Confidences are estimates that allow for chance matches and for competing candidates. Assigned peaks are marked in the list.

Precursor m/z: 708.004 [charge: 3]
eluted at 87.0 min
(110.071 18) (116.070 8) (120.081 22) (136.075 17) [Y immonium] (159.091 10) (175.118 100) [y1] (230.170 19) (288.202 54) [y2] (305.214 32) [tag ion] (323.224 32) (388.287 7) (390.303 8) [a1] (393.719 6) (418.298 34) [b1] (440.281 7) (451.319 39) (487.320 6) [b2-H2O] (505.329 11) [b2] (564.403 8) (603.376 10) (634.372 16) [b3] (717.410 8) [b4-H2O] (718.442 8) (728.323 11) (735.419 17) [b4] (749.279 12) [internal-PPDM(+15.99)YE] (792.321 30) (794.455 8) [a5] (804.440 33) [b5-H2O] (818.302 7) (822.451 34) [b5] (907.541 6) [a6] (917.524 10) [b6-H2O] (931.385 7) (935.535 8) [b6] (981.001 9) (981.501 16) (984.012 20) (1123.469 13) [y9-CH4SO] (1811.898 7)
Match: (+304.21)-ISETSLPPDM(+15.99)YEC(+47.98)LR (55%); (+304.21)-ISETSLP(+15.99)PDMYEC(+47.98)LR (15%); (+304.21)-ISETSLPP(+15.99)DMYEC(+47.98)LR (15%)
These differ only in where the modification sits.
Protein's organism: Homo sapiens

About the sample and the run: The sample analysed here came from Homo sapiens. Proteolysis: trypsin. Spectra were acquired by HCD fragmentation; the instrument was Orbitrap Exploris 480.